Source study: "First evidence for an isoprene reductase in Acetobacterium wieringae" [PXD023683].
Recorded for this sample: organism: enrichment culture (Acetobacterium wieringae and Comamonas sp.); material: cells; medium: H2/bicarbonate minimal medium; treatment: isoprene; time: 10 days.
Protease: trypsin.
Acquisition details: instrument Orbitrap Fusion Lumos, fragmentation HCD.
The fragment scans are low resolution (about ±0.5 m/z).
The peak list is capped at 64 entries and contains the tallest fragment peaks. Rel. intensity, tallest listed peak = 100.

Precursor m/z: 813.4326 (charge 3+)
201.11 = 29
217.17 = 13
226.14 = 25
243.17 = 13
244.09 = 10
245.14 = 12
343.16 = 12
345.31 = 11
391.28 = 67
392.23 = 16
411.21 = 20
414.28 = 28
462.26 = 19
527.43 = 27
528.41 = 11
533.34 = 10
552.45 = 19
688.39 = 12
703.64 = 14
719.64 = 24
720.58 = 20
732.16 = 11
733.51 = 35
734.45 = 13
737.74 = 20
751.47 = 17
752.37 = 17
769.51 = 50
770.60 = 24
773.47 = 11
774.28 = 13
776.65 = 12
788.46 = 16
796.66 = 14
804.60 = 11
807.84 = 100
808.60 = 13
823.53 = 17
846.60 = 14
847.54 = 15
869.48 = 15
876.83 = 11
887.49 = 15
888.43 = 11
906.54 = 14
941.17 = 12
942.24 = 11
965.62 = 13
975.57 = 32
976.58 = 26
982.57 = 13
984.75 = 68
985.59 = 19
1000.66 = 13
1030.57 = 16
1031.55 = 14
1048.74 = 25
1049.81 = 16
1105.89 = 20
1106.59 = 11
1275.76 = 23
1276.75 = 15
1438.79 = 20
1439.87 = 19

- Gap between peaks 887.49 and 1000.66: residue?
  Peak-to-peak difference 113.17; matches leucine or isoleucine (L/I), residue mass 113.08.

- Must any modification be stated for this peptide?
  Modifications to report: none.

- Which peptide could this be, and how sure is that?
  - EVNKSETVIYGDKEISLAAPFK (near certain)

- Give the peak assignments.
  201.11 (a_2), 343.16 (b_3), 391.28 (y_3), 392.23 (y_3 iso1), 462.26 (y_4), 533.34 (y_5), 552.45 (y_10(2+)), 733.51 (y_7), 734.45 (y_7 iso1), 737.74 (y_20(3+)), 776.65 (y_14(2+)), 788.46 (b_7), 807.84 (precursor-H2O(3+)), 846.60 (y_8), 869.48 (b_8-H2O), 876.83 (y_16(2+)), 887.49 (b_8), 941.17 (y_17(2+)), 975.57 (y_9), 982.57 (b_9-H2O), 984.75 (y_18(2+)), 1000.66 (b_9), 1048.74 (y_19(2+)), 1105.89 (y_20(2+)), 1275.76 (y_12), 1276.75 (y_12 iso1), 1438.79 (y_13), 1439.87 (y_13 iso1)

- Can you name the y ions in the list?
  y3, y4, y5, y7, y8, y9, y10, y12, y13, y14, y16, y17, y18, y19 and y20.

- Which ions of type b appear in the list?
  b3, b7, b8 and b9.

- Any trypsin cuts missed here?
  The number of missed sites is 2: after K4 and K13.